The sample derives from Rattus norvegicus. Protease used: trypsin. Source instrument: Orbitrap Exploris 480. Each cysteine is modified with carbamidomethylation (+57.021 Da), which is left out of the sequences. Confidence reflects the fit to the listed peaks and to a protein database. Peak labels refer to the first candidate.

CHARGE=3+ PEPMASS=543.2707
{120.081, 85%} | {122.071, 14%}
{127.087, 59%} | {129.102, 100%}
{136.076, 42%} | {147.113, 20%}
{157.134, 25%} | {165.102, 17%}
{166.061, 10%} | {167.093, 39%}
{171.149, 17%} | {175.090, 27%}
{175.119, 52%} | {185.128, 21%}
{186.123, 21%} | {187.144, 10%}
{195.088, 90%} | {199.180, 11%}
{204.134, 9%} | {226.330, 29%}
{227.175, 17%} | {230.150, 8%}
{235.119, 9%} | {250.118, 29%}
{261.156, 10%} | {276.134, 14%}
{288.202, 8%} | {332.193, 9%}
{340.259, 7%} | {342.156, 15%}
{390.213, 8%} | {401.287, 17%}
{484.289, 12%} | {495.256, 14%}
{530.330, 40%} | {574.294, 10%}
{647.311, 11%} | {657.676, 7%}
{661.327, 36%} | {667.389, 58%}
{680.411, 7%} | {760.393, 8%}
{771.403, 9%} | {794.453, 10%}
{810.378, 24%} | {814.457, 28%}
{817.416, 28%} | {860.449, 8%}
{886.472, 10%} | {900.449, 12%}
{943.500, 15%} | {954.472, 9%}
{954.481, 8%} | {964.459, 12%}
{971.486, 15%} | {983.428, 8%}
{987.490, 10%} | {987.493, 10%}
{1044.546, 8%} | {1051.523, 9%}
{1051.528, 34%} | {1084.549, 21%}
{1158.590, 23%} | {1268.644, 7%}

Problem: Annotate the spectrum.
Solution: 175.119: y1 +R; 288.202: y2 +I; 401.287: y3 +L; 530.330: y4 +E; 667.389: y5 +H; 814.457: y6 +F; 943.500: y7 +E; 1044.546: y8 +T; 1158.590: y9 +N; 195.088: b2 +GH; 342.156: b3 +F; 1268.644: y10-18; 167.093: a2; 120.081: immonium F

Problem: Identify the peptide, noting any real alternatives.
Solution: GHFQNTEFHELIR [99%]
Probable second peptide in the scan: AMGKEDFTKIPHGVSGVQDR [z=4] - 574.294: y5; 661.327: y6; 760.393: y7; 817.416: y8; 954.472: y9; 1051.528: y10